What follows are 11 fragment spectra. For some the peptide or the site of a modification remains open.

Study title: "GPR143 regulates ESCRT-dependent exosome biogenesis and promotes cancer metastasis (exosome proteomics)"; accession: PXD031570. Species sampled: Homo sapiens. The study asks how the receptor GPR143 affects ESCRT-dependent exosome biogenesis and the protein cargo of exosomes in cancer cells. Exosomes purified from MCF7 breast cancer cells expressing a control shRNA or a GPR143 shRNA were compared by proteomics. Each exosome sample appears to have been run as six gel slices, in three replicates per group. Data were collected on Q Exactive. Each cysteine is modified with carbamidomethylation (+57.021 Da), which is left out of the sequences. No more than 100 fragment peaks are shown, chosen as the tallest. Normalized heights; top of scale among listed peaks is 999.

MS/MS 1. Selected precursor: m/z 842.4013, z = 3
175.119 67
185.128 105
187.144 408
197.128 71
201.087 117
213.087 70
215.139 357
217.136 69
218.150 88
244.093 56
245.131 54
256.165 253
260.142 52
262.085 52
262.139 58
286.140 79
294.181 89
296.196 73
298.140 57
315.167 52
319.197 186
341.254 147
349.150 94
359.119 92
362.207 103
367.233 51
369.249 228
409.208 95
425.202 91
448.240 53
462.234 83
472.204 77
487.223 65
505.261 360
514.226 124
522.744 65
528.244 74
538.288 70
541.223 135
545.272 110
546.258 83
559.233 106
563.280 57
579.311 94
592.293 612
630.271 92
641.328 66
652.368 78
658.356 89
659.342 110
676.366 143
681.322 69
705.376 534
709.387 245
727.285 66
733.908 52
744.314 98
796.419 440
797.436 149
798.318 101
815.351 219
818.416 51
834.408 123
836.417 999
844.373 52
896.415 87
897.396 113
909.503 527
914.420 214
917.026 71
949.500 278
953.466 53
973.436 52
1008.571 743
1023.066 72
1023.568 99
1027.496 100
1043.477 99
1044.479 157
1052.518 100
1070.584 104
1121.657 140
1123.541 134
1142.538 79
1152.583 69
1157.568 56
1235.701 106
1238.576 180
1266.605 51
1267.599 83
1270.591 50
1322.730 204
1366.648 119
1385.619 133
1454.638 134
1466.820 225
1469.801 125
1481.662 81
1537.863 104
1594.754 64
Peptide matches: none found

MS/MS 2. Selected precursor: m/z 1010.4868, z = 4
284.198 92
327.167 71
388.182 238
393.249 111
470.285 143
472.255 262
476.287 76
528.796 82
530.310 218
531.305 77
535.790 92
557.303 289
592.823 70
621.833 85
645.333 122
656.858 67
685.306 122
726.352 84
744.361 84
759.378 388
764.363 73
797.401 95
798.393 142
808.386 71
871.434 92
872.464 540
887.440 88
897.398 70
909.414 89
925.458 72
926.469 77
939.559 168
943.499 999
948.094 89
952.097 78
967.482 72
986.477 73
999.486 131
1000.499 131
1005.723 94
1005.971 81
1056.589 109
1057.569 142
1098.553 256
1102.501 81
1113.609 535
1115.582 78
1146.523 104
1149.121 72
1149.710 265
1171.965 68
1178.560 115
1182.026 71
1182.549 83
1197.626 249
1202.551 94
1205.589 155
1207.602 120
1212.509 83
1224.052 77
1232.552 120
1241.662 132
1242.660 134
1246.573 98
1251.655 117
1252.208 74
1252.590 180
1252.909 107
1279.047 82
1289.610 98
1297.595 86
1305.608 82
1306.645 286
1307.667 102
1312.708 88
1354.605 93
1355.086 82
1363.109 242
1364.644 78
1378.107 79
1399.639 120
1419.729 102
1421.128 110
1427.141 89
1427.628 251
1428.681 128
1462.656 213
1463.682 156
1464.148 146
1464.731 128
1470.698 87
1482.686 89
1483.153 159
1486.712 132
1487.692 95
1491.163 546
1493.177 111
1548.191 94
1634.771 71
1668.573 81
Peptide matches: no confident match

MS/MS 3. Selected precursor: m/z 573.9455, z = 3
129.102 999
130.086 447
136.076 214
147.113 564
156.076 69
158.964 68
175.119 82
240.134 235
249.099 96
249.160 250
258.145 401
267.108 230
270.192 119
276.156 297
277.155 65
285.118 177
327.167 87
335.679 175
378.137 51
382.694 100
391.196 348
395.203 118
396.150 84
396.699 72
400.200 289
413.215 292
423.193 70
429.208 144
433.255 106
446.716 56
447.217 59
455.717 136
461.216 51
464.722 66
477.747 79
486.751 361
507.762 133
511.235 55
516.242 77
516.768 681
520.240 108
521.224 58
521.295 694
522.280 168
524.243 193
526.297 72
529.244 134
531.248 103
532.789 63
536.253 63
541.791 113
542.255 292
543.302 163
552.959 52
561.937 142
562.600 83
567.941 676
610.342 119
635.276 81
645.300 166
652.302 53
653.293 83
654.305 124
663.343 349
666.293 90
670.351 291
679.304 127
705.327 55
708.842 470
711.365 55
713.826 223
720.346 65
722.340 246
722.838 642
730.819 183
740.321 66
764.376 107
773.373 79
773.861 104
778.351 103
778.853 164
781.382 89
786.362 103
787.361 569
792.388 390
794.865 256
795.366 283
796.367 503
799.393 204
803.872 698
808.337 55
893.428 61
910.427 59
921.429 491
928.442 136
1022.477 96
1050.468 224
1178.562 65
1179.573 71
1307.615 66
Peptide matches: no confident match

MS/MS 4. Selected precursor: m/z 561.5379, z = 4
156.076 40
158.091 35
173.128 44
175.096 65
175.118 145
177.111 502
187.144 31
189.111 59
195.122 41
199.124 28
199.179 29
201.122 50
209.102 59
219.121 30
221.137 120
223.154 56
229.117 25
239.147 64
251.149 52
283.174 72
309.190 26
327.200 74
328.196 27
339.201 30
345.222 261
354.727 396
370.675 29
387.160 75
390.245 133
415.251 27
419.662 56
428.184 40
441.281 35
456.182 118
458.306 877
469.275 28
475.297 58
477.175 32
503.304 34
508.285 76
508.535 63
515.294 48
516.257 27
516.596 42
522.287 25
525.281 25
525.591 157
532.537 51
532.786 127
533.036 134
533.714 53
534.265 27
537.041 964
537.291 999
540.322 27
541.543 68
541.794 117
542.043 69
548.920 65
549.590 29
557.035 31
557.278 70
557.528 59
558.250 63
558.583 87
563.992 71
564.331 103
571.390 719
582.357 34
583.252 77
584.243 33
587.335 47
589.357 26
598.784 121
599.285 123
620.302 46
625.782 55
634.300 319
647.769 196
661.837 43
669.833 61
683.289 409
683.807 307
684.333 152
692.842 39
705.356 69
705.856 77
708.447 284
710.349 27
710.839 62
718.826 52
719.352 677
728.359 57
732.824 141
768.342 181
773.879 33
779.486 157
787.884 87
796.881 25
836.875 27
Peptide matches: {"DRDS(ph)QRDLVEAVAHILGIR": 0.99}
PTMs: phosphorylation on S4 | Formula: C91H156N31O33P | Precursor mass error: +0.2 ppm | Matched intensity: 73% | Organism: Homo sapiens
Labelled peaks: 537.291 precursor-98^4+ isotope, 537.041 precursor-98^4+, 458.306 y_4, 571.390 y_5, 719.352 b_13-98^2+, 683.289 b_11^2+, 354.727 y_6^2+, 634.300 b_11-98^2+, 708.447 y_6, 345.222 y_3, 647.769 b_10^2+, 768.342 b_13^2+, 779.486 y_7, 175.118 y_1, 732.824 b_12^2+, 533.036 y_18^4+ isotope, 390.245 y_7^2+, 532.786 y_18^4+, 599.285 b_10-98^2+ isotope, 598.784 b_10-98^2+, 456.182 b_4-98, 564.331 y_15^3+ isotope, 787.884 b_14-98^2+, 558.583 b_14^3+ isotope, 583.252 b_9^2+, 387.160 b_3, 563.992 y_15^3+, 557.278 precursor-17^4+, 558.250 b_14^3+, 209.102 internal AH, 557.528 precursor-17^4+ isotope, 475.297 y_9^2+, 223.154 internal HI-28, 419.662 b_6^2+, 533.714 b_8^2+, 251.149 internal HI, 201.122 internal DL-28, 428.184 b_7-98^2+, 441.281 y_4-17, 158.091 y_1-17, 584.243 b_5-98, 477.175 b_7^2+, 557.035 precursor-18^4+, 370.675 b_6-98^2+, 469.275 y_13^3+, 534.265 b_9-98^2+, 836.875 b_14^2+, 328.196 y_3-17, 589.357 y_11^2+, 229.117 internal DL

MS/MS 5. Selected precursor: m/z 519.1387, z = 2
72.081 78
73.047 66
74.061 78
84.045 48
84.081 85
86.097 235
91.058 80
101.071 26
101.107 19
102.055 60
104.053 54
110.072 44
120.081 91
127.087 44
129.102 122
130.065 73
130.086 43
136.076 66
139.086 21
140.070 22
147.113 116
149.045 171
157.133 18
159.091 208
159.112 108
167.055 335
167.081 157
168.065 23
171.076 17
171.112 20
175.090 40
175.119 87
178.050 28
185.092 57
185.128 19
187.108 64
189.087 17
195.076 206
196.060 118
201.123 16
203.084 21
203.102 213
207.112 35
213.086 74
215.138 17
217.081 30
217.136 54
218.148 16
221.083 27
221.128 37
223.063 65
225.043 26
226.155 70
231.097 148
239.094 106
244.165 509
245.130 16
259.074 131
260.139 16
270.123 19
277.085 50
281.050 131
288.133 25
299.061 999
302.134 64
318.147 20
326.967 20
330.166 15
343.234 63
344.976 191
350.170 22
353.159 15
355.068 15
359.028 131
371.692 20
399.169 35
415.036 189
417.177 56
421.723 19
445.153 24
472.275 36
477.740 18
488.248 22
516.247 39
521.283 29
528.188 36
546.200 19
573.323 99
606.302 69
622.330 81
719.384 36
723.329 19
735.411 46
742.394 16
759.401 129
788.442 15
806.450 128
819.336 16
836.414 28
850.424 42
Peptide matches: not identified

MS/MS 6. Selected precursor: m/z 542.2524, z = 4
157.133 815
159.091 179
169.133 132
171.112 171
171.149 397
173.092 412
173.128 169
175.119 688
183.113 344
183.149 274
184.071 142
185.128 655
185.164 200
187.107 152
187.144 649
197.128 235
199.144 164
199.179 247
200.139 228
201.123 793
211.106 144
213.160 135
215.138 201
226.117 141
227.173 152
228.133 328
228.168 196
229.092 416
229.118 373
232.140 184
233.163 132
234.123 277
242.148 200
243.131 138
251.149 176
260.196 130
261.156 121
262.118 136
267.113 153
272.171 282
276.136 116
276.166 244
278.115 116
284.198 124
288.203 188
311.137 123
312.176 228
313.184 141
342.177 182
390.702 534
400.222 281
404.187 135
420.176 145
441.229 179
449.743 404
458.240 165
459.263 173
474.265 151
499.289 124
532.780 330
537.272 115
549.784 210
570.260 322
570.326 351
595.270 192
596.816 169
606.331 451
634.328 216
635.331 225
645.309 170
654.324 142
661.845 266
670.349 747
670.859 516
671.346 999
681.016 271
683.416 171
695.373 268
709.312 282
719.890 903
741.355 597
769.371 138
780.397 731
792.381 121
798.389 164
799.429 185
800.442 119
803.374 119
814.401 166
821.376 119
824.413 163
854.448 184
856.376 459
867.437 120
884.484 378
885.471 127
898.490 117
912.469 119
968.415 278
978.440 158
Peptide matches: none found

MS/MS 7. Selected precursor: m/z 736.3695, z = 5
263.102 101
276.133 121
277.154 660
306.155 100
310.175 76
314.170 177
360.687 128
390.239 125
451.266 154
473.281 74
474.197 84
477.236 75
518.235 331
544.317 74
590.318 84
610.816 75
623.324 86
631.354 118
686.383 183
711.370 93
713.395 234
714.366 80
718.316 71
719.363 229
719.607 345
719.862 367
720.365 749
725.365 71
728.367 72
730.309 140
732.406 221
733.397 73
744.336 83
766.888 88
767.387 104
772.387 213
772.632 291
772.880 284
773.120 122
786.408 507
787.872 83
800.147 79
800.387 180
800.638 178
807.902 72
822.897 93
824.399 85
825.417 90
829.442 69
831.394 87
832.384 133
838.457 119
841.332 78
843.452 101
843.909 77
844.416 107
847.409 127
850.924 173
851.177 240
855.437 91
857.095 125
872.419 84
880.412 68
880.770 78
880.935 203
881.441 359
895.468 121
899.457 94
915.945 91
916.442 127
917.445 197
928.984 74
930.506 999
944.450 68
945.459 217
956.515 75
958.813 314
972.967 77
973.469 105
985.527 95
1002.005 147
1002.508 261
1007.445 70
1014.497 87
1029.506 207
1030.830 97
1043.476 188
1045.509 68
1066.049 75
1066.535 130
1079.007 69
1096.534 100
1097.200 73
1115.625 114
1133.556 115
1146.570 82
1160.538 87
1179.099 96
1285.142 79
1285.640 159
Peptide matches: unidentified

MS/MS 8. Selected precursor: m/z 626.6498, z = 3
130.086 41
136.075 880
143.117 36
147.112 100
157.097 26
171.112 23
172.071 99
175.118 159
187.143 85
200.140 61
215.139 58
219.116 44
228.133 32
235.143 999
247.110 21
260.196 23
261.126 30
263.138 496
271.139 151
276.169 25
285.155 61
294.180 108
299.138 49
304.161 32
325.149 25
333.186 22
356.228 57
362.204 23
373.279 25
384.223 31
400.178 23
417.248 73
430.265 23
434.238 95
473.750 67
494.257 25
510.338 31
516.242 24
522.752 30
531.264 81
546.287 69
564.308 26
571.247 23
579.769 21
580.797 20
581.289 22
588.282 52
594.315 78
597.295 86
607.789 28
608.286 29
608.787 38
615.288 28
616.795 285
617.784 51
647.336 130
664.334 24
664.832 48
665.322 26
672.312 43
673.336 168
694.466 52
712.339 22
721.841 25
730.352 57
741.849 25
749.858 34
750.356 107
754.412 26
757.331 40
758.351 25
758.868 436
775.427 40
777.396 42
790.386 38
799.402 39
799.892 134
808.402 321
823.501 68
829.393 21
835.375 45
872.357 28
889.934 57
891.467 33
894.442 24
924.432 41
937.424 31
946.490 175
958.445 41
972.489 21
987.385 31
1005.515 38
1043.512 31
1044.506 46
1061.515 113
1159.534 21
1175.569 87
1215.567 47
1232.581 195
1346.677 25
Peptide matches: unknown

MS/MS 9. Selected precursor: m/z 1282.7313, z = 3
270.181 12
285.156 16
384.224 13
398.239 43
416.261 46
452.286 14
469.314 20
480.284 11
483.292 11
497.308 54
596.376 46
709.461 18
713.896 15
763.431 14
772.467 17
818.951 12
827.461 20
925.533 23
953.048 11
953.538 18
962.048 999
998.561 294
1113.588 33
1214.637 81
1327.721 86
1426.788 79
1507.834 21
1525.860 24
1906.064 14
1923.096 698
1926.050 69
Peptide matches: unknown

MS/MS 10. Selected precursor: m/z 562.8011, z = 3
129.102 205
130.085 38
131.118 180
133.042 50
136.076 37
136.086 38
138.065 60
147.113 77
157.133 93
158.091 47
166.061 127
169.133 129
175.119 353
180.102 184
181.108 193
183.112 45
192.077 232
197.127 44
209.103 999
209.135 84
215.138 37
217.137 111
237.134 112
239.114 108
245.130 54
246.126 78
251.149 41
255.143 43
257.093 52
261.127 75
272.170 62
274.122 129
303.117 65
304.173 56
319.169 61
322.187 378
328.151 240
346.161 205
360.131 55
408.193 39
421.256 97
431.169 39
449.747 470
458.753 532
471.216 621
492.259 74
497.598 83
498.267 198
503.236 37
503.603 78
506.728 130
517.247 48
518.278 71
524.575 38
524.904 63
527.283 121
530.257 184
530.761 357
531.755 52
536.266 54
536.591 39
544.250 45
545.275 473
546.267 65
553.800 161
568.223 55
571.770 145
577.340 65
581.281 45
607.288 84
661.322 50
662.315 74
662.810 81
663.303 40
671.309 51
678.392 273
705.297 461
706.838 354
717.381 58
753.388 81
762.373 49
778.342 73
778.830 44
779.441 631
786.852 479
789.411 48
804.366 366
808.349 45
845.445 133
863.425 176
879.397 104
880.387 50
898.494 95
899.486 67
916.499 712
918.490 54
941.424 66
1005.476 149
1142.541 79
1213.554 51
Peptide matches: no peptide assigned

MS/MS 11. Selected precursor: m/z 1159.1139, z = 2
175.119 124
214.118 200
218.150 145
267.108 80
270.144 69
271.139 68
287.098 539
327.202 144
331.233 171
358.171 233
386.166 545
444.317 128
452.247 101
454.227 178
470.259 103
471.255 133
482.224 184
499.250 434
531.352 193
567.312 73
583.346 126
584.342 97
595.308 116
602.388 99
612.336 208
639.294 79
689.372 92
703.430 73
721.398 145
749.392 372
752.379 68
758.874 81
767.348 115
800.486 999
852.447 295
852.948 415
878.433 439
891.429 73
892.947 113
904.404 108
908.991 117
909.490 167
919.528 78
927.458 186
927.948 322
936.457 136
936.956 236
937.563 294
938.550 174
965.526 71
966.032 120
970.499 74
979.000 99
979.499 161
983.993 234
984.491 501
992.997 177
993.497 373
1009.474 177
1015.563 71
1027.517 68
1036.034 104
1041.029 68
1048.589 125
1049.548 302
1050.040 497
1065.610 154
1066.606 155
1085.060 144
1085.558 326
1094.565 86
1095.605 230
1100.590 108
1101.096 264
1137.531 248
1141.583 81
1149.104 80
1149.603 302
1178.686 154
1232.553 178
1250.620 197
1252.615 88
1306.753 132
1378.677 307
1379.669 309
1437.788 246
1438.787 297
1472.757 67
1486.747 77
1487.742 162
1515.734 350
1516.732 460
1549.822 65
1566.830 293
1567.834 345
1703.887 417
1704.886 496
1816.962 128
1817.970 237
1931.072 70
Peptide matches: none found